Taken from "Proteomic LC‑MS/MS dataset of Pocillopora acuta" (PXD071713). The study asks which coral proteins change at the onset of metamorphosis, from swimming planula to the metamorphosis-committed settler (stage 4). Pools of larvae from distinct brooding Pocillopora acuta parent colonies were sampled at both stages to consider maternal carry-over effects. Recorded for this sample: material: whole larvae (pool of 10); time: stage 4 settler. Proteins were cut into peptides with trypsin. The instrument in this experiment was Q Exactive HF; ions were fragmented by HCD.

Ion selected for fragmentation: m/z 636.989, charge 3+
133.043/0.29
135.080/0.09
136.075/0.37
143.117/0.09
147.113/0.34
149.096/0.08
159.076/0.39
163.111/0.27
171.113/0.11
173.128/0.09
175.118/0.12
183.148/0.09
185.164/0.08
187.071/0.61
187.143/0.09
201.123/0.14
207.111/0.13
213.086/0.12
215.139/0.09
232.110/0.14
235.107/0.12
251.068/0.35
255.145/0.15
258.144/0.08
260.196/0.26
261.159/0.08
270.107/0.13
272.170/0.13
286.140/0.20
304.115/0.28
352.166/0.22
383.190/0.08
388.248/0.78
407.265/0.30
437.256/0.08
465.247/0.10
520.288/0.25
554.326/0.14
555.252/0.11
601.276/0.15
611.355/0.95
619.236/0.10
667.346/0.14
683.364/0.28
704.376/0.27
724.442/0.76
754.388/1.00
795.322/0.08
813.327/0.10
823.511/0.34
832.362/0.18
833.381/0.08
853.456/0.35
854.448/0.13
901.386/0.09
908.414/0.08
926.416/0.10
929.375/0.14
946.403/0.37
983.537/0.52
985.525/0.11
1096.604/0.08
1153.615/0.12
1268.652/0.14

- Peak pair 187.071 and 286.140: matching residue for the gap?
  The two peaks differ by 99.069; this matches valine (V), residue mass 99.068.

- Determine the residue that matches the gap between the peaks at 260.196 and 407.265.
  The two peaks differ by 147.069; this matches phenylalanine (F), residue mass 147.068.

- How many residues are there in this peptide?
  Its length is 19 residues.

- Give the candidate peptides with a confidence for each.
  DAVGSGGPN(+0.98)GLC(+57.02)VLGFFLK
ID confidence: 95%

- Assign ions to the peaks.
  133.043: Imm-C(cam), 143.117: internal-AV-CO, 147.113: y1, 159.076: a2, 171.113: internal-AV, 187.071: b2, 213.086: internal-PN(+0.98), 258.144: a3, 260.196: y2, 261.159: internal-FL, 270.107: internal-GPN(+0.98), 286.140: b3, 352.166: internal-GFF, 383.190: internal-PN(+0.98)GL, 407.265: y3, 465.247: internal-LGFF, 554.326: y4, 611.355: y5, 683.364: y12^2, 724.442: y6, 795.322: b10-H2O, 813.327: b10, 823.511: y7, 908.414: b11-H2O, 926.416: b11, 983.537: y8, 1268.652: y11

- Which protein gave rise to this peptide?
  Carbonic anhydrase (PMEA_00002679, A0AAU9WBN4, Pocillopora meandrina), residues 130 to 148.

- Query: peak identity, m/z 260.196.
  The peak at m/z 260.196 belongs to y2, i.e. the last 2 residues (LK), charge 1+.

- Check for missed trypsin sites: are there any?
  None.